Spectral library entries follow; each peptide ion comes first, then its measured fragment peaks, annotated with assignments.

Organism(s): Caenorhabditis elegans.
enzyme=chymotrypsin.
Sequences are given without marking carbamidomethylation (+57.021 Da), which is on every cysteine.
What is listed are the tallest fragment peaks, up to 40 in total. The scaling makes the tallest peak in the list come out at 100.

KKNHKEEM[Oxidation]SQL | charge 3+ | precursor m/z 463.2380
BEGIN PEAKS
129.103;100 = b(2)²⁺
132.102;62 = y(1)
156.077;40
197.129;58
216.098;12
242.150;13 = y(2)-H2O
243.134;50 = y(2)-NH3
252.109;16
257.198;15 = b(2)
283.129;24
312.156;19
380.205;16 = internal KNH
480.258;15
508.300;29 = b(4)
564.285;14
636.394;18 = b(5)
721.327;14
747.428;15 = b(6)-H2O
849.422;23
877.457;13 = b(7)-NH3
894.479;22 = b(7)
932.497;22
936.449;12
960.492;69
977.518;81 = b(8)-CH4SO
995.528;33
1001.518;33
1011.503;13
1018.544;25
1029.512;43
1041.516;23 = b(8)
1046.540;51
1064.551;51 = b(9)-CH4SO
1081.576;17
1093.513;11
1110.539;43 = b(9)-H2O
1128.551;28 = b(9)
1145.576;45
1175.584;17
1192.608;17 = b(10)-CH4SO
END PEAKS
P(correct): 0.99

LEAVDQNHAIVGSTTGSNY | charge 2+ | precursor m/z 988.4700
BEGIN PEAKS
185.092;10
202.082;15 = internal SN
215.139;17 = a(2)
243.134;60 = b(2)
259.104;8 = internal GSN
262.071;18
279.098;14 = y(2)-NH3
296.124;17 = y(2)
311.135;10
314.171;31 = b(3)
329.146;10
389.185;8
422.166;8 = y(4)-H2O
436.232;10 = internal NHAI
532.283;8
566.233;16
665.303;15
679.317;22
736.341;14
770.367;9 = b(7)
778.383;19
849.421;25
863.441;8
879.432;13 = a(8)
907.428;29 = b(8)
933.448;9
948.494;15
950.469;23 = a(9)
960.448;11 = b(9)-H2O
978.465;100 = b(9)
1063.554;17 = a(10)
1073.535;8 = b(10)-H2O
1091.550;81 = b(10)
1097.590;8
1173.591;8 = b(11)-NH3
1190.620;57 = b(11)
1247.641;10 = b(12)
1316.663;10 = b(13)-H2O
1334.668;11 = b(13)
1417.716;9 = b(14)-H2O
END PEAKS
P(correct): 0.99